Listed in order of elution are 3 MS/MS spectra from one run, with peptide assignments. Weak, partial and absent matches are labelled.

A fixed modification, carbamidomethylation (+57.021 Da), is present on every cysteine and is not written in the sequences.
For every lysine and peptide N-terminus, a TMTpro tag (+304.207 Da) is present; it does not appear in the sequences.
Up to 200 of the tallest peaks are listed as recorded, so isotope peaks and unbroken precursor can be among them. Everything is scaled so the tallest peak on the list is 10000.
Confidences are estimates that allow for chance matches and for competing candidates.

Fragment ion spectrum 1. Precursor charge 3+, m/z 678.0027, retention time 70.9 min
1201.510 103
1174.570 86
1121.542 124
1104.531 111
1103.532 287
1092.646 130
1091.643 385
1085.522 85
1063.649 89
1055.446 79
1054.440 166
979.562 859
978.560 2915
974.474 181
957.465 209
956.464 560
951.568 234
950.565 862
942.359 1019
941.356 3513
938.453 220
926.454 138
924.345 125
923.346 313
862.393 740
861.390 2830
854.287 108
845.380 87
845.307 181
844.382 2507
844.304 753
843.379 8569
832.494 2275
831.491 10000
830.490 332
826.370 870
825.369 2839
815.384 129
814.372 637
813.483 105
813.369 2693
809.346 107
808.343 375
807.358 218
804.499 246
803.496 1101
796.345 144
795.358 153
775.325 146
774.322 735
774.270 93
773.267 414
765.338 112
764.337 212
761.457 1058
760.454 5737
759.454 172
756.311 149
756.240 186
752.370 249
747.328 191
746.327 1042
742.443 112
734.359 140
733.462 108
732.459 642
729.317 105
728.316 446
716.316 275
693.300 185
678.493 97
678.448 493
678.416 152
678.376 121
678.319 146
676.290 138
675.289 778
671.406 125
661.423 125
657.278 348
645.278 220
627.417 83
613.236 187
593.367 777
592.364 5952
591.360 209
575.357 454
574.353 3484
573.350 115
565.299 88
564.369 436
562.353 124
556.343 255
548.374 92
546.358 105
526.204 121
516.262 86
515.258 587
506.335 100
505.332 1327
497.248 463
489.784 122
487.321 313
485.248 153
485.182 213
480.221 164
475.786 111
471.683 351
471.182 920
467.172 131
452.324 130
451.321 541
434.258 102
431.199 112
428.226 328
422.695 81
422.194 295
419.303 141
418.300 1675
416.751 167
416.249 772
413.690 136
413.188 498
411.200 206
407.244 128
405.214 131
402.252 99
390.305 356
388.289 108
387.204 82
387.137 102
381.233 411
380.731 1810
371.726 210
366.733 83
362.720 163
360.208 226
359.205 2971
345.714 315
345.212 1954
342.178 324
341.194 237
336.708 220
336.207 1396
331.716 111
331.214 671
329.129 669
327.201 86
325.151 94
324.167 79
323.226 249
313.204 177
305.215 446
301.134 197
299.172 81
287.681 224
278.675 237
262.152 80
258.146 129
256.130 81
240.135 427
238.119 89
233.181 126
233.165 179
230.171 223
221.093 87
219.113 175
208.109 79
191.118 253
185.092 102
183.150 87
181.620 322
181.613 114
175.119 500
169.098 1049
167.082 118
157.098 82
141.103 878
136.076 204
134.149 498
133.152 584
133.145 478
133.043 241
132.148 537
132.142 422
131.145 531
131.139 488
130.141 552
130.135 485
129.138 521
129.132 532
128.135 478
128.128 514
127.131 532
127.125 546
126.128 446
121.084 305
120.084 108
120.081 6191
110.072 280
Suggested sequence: LSSPAAFLPACSS(+79.97)PSR
Estimated probability: 90%
Not ruled out: LSSPAAFLPACS(+79.97)SPSR (confidence 5%)
The site of the modification is ambiguous.
Intensity explained: 73%
Species: Mus musculus
Assigned peaks, taking the likeliest candidate: 120.08 = imm. F, 121.08 = imm. F iso1, 126.13 = reporter ion, 127.13 = reporter ion, 127.13 = reporter ion, 128.13 = reporter ion, 128.14 = reporter ion, 129.13 = reporter ion, 129.14 = reporter ion, 130.14 = reporter ion, 130.14 = reporter ion, 131.14 = reporter ion, 131.15 = reporter ion, 132.14 = reporter ion, 132.15 = reporter ion, 133.04 = imm. C(cam), 133.15 = reporter ion, 133.15 = reporter ion, 134.15 = reporter ion, 141.10 = int. PA-CO, 157.10 = int. SP-CO, 167.08 = int. SP-H2O, 169.10 = int. PA, 175.12 = y1, 185.09 = int. SP, 191.12 = int. AF-CO, 219.11 = int. AF, 238.12 = int. SPA-H2O, 240.14 = int. PAA, 256.13 = int. SPA, 262.15 = y2, 305.22 = cleaved tag, 329.13 = int. PAC, 341.19 = y3-H2O, 342.18 = y3-NH3, 359.21 = y3, 360.21 = y3 iso1, 387.14 = y6^2, 387.20 = int. PAAF, 390.31 = a1, 418.30 = b1, 419.30 = b1 iso1, 422.19 = y8-H3PO4^2, 422.70 = y8-H3PO4^2 iso1, 428.23 = y4-H3PO4, 471.18 = y8^2, 471.68 = y8^2 iso1, 487.32 = b2-H2O, 505.33 = b2, 506.34 = b2 iso1, 515.26 = y5-H3PO4, 516.26 = y5-H3PO4 iso1, 526.20 = y4, 564.37 = a3, 574.35 = b3-H2O, 575.36 = b3-H2O iso1, 592.36 = b3, 593.37 = b3 iso1, 613.24 = y5, 671.41 = b4-H2O, 675.29 = y6-H3PO4, 676.29 = y6-H3PO4 iso1, 732.46 = a5, 733.46 = a5 iso1, 742.44 = b5-H2O, 746.33 = y7-H3PO4, 747.33 = y7-H3PO4 iso1, 756.24 = y6-NH3, 760.45 = b5, 761.46 = b5 iso1, 764.34 = y14^2, 773.27 = y6, 774.27 = y6 iso1, 803.50 = a6, 804.50 = a6 iso1, 813.48 = b6-H2O, 831.49 = b6, 832.49 = b6 iso1, 843.38 = y8-H3PO4, 844.30 = y7, 844.38 = y8-H3PO4 iso1, 845.31 = y7 iso1, 845.38 = y8-H3PO4 iso2, 923.35 = y8-H2O, 924.35 = y8-H2O iso1, 941.36 = y8, 942.36 = y8 iso1, 950.57 = a7, 951.57 = a7 iso1, 956.46 = y9-H3PO4, 957.47 = y9-H3PO4 iso1, 978.56 = b7, 979.56 = b7 iso1, 1054.44 = y9, 1055.45 = y9 iso1, 1063.65 = a8, 1091.64 = b8, 1092.65 = b8 iso1, 1103.53 = y10-H3PO4, 1104.53 = y10-H3PO4 iso1, 1174.57 = y11-H3PO4, 1201.51 = y10

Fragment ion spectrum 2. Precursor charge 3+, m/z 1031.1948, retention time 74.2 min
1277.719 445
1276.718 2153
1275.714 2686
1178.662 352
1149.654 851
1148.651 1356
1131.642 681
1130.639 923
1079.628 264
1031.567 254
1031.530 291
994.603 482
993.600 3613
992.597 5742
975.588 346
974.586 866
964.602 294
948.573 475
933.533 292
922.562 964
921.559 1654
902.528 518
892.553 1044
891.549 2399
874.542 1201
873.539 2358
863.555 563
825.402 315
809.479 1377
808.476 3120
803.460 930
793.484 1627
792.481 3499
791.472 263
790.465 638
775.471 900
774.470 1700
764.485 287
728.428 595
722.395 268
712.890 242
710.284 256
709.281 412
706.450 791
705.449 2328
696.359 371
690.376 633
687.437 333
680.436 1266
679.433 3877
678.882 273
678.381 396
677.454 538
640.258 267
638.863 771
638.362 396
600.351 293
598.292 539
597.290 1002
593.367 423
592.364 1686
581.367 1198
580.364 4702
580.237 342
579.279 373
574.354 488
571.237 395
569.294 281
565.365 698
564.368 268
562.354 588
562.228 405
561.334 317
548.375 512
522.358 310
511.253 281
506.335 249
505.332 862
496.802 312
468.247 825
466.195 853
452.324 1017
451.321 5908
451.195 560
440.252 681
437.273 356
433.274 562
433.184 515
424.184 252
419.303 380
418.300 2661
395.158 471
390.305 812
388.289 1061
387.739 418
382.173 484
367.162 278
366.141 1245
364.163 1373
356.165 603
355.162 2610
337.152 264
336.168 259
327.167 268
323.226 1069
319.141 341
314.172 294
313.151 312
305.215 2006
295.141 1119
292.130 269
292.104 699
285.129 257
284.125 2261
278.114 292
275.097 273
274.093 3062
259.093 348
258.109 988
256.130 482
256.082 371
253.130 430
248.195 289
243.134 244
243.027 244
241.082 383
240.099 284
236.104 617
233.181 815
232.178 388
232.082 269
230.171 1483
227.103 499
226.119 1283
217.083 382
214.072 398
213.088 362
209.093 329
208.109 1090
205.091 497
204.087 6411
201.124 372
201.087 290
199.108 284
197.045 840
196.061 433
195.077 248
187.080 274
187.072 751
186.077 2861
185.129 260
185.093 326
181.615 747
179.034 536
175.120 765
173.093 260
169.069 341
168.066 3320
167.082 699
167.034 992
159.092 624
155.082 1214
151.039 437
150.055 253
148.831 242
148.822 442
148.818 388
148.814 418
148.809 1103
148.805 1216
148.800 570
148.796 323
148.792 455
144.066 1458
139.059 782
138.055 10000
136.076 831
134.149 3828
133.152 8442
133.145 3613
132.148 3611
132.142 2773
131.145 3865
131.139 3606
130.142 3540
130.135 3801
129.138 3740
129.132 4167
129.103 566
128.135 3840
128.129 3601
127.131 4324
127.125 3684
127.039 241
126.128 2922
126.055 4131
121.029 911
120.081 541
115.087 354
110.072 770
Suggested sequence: ISSLSVT(+79.97)SSPQSEEPGEALEVEK
Estimated probability: 55%
Not ruled out: ISSLSVTSS(+79.97)PQSEEPGEALEVEK (confidence 25%); ISSLSVTS(+79.97)SPQSEEPGEALEVEK (confidence 15%)
The site of the modification is ambiguous.
Species: Mus musculus
Assigned peaks, taking the likeliest candidate: 126.13 = reporter ion, 127.13 = reporter ion, 127.13 = reporter ion, 128.13 = reporter ion, 128.14 = reporter ion, 129.13 = reporter ion, 129.14 = reporter ion, 130.14 = reporter ion, 130.14 = reporter ion, 131.14 = reporter ion, 131.15 = reporter ion, 132.14 = reporter ion, 132.15 = reporter ion, 133.15 = reporter ion, 133.15 = reporter ion, 134.15 = reporter ion, 240.10 = int. GEA-H2O, 258.11 = int. GEA, 284.13 = int. EPG, 285.13 = int. EPG iso1, 295.14 = int. SPQ-H2O, 305.22 = cleaved tag, 313.15 = int. SPQ, 314.17 = int. EAL, 355.16 = int. PGEA, 356.17 = int. PGEA iso1, 390.31 = a1, 418.30 = b1, 419.30 = b1 iso1, 451.32 = y1, 452.32 = y1 iso1, 468.25 = int. PGEAL, 496.80 = y6^2, 505.33 = b2, 506.34 = b2 iso1, 562.35 = y2-H2O, 564.37 = a3, 571.24 = int. PQSEE, 574.35 = b3-H2O, 580.36 = y2, 581.37 = y2 iso1, 592.36 = b3, 593.37 = b3 iso1, 597.29 = int. PGEALE, 598.29 = int. PGEALE iso1, 638.36 = y9^2, 677.45 = a4, 679.43 = y3, 680.44 = y3 iso1, 687.44 = b4-H2O, 705.45 = b4, 706.45 = b4 iso1, 764.49 = a5, 774.47 = b5-H2O, 775.47 = b5-H2O iso1, 790.47 = y4-H2O, 791.47 = y4-H2O iso1, 792.48 = b5, 793.48 = b5 iso1, 808.48 = y4, 809.48 = y4 iso1, 863.56 = a6, 873.54 = b6-H2O, 874.54 = b6-H2O iso1, 891.55 = b6, 892.55 = b6 iso1, 921.56 = y5, 922.56 = y5 iso1, 974.59 = b7-H3PO4, 975.59 = b7-H3PO4 iso1, 992.60 = y6, 993.60 = y6 iso1, 994.60 = y6 iso2, 1148.65 = b9-H3PO4, 1149.65 = b9-H3PO4 iso1, 1178.66 = y8, 1275.71 = y9, 1276.72 = y9 iso1, 1277.72 = y9 iso2

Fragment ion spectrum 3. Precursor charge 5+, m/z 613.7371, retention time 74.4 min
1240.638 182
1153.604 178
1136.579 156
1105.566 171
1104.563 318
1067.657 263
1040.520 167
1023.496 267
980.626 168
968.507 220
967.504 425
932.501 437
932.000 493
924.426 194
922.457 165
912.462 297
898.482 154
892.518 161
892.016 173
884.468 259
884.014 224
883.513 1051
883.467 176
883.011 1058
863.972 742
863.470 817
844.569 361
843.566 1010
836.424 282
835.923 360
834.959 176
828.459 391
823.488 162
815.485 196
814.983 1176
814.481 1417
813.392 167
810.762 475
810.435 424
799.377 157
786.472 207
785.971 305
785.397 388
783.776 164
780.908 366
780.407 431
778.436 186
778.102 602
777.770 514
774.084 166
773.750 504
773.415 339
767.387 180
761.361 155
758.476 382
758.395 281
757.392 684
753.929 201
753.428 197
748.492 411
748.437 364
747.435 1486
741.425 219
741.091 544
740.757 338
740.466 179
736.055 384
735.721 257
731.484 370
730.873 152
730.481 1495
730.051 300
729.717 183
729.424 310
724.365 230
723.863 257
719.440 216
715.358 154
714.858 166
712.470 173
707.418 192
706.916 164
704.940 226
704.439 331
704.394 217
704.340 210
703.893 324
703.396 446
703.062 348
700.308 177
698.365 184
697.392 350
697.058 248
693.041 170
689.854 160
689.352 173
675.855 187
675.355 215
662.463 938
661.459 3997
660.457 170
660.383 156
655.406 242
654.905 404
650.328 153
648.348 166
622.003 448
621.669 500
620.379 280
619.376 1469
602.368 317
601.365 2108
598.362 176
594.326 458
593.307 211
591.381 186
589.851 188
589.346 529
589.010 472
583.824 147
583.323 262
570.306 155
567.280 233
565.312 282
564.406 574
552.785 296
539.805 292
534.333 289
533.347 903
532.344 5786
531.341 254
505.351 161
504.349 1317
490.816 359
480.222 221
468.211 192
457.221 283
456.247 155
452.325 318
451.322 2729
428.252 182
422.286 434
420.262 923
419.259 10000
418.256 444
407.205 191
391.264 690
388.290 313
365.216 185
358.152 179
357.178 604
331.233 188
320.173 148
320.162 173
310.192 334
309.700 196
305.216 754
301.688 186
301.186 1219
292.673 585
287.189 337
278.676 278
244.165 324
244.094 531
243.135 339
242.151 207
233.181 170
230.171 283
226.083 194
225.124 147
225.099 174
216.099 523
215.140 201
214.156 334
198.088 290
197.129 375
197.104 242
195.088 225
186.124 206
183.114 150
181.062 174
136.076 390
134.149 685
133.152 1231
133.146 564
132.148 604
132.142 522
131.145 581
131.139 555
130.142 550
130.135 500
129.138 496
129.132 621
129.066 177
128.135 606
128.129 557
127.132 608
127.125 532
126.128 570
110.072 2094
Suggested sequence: NLSQIENVHGYVLQSHIS(+79.97)PLK
Estimated probability: 99%
Intensity explained: 73%
Species: Mus musculus
Assigned peaks: 110.07 = imm. H, 126.13 = reporter ion, 127.13 = reporter ion, 127.13 = reporter ion, 128.13 = reporter ion, 128.14 = reporter ion, 129.13 = reporter ion, 129.14 = reporter ion, 130.14 = reporter ion, 130.14 = reporter ion, 131.14 = reporter ion, 131.15 = reporter ion, 132.14 = reporter ion, 132.15 = reporter ion, 133.15 = reporter ion, 133.15 = reporter ion, 134.15 = reporter ion, 136.08 = imm. Y, 195.09 = int. HG, 197.10 = int. SH-CO, 198.09 = int. SQ-H2O, 214.16 = int. QI-CO, 215.14 = int. IE-CO, 216.10 = int. SQ, 225.10 = int. SH, 225.12 = int. IE-H2O, 226.08 = int. EN-H2O, 242.15 = int. QI, 243.14 = int. IE, 244.09 = int. EN, 305.22 = cleaved tag, 320.16 = int. GYV, 331.23 = y3^2, 357.18 = int. IEN, 358.15 = int. HGY, 391.26 = a1, 419.26 = b1, 420.26 = b1 iso1, 422.29 = y5-H3PO4^2, 428.25 = int. VLQS, 451.32 = y1, 452.33 = y1 iso1, 456.25 = int. IENV, 457.22 = int. VHGY, 480.22 = int. ENVH, 490.82 = y6-H3PO4^2, 504.35 = a2, 505.35 = a2 iso1, 532.34 = b2, 533.35 = b2 iso1, 534.33 = y7-H3PO4^2, 539.81 = y6^2, 564.41 = y2, 583.32 = y7^2, 583.82 = y7^2 iso1, 591.38 = a3, 598.36 = y8-H3PO4^2, 601.37 = b3-H2O, 602.37 = b3-H2O iso1, 619.38 = b3, 620.38 = b3 iso1, 621.67 = y13^3, 622.00 = y13^3 iso1, 654.91 = y9-H3PO4^2, 655.41 = y9-H3PO4^2 iso1, 661.46 = y3, 662.46 = y3 iso1, 704.44 = y10-H3PO4^2, 704.94 = y10-H3PO4^2 iso1, 719.44 = a4, 729.42 = b4-H2O, 730.48 = y4-H3PO4, 731.48 = y4-H3PO4 iso1, 735.72 = y16^3, 736.06 = y16^3 iso1, 747.44 = b4, 748.44 = b4 iso1, 753.43 = y10^2, 753.93 = y10^2 iso1, 773.42 = y17^3, 773.75 = y17^3 iso1, 774.08 = y17^3 iso2, 780.41 = b11^2, 780.91 = b11^2 iso1, 785.97 = y11-H3PO4^2, 786.47 = y11-H3PO4^2 iso1, 814.48 = y12-H3PO4^2, 814.98 = y12-H3PO4^2 iso1, 815.49 = y12-H3PO4^2 iso2, 828.46 = y4, 834.96 = y11^2, 843.57 = y5-H3PO4, 844.57 = y5-H3PO4 iso1, 863.47 = y12^2, 863.97 = y12^2 iso1, 883.01 = y13-H3PO4^2, 883.51 = y13-H3PO4^2 iso1, 884.01 = y13-H3PO4^2 iso2, 932.00 = y13^2, 932.50 = y13^2 iso1, 980.63 = y6-H3PO4, 1067.66 = y7-H3PO4

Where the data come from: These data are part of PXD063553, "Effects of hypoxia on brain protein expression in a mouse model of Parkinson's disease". The sample was prepared from Mus musculus. Substantia nigra lysed in urea/SDS EPPS buffer, reduced, alkylated, SP3 cleanup, Lys-C/trypsin digestion, TMTpro labelling and pooling; Fe-NTA phosphopeptide enrichment, flow-through for total proteome with basic reversed-phase fractionation; Orbitrap Fusion Lumos/Eclipse LC-MS/MS. Recorded for this sample: strain: C57BL/6J; material: substantia nigra; extract: phosphopeptide enrichment (Fe-NTA); method: TMTpro multiplex, Orbitrap LC-MS/MS; mixed conditions: alpha-synuclein monomer or preformed fibril injection, normoxia (21% oxygen) or hypoxia (11% oxygen). enzyme=trypsin. Fragmentation = HCD.